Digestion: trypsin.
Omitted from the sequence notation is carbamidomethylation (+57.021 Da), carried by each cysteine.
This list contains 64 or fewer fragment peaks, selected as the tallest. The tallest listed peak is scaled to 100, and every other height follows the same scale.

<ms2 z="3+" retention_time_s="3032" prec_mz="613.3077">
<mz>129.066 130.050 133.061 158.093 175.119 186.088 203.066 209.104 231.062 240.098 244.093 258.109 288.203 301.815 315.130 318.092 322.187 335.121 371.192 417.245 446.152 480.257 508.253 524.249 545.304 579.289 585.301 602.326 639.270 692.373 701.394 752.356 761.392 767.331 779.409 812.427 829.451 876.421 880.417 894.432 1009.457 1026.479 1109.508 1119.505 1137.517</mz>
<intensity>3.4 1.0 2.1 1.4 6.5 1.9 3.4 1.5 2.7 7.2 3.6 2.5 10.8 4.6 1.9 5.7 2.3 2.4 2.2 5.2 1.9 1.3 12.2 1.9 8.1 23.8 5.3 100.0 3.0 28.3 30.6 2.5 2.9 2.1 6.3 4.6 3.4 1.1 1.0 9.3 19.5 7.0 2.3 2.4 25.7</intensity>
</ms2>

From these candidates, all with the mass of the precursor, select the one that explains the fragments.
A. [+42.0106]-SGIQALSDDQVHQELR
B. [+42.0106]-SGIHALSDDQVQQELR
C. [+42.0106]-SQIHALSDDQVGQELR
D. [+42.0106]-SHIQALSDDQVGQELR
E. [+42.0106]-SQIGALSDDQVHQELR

Choose C, [+42.0106]-SQIHALSDDQVGQELR. Matched b and y ions per candidate: 5 for A, 6 for B, 17 for C, 15 for D and 7 for E.

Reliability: almost certain
What each peak is: 175.119 y1, 288.203 y2, 417.245 y3, 545.304 y4, 602.326 y5, 701.394 y6, 829.451 y7, 130.050 b1, 258.109 b2, 371.192 b3, 508.253 b4, 579.289 b5, 692.373 b6, 779.409 b7, 894.432 b8, 1009.457 b9, 1137.517 b10, 158.093 y1-NH3, 585.301 y5-NH3, 812.427 y7-NH3, 240.098 b2-H2O, 761.392 b7-H2O, 876.421 b8-H2O, 1119.505 b10-H2O, 480.257 a4, 186.088 int GQ, 203.066 int SD, 209.104 int HA, 231.062 int DD, 244.093 int DQ, 315.130 int GQE, 318.092 int SDD, 322.187 int IHA, 446.152 int SDDQ